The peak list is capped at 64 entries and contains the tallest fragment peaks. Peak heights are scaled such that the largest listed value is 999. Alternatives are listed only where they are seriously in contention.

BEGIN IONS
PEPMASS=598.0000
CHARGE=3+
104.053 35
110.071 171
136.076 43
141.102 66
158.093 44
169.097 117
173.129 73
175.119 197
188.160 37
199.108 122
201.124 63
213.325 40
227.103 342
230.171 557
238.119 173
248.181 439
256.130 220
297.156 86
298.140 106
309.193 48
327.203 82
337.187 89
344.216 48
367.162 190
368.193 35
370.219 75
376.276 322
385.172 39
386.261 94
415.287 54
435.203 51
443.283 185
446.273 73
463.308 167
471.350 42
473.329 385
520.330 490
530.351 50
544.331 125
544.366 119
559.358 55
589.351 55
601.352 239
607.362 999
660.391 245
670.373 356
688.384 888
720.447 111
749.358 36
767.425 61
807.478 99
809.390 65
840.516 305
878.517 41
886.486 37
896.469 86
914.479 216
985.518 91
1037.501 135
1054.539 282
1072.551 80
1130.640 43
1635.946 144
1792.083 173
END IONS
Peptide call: [TMT6plex]-GGVTGSPEASISGSK[TMT6plex] (0.99)
PTMs: a TMT 6/10/11-plex tag on the N-terminus and a TMT 6/10/11-plex tag on K15
Elemental formula: C70[13C]8H132N18[15N]2O27
Theoretical neutral mass: 1790.9780 Da
Precursor mass error: +0.1 ppm
Bonds covered: 12 of 14
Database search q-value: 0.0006
Protein's organism: Homo sapiens
Order taken from the database: G1-G2, P7-E8
Ions assigned:
mz,ion
173.129,int. VT-CO
199.108,int. PE-CO
201.124,int. VT
227.103,int. PE
230.171,cleaved tag
298.140,int. PEA
344.216,b2
376.276,y1
385.172,int. SPEA
415.287,a3
443.283,b3
463.308,y2
520.330,y3
544.331,b4
589.351,y4-H2O
601.352,b5
607.362,y4
660.391,a6
670.373,b6-H2O
688.384,b6
720.447,y5
767.425,b7-H2O
807.478,y6
878.517,y7
886.486,a8
896.469,b8-H2O
914.479,b8
985.518,b9
1054.539,b10-H2O
1072.551,b10

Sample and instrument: The sample is from Homo sapiens. Conditions of this sample: material: esophageal biopsy; multiplexed: Barrett's esophagus, paired adjacent normal and non-Barrett's control biopsies. enzyme=trypsin. Mass spectrometer: Q Exactive HF-X. Fragment m/z values are singly charged equivalents where a charge could be assigned, and as recorded otherwise.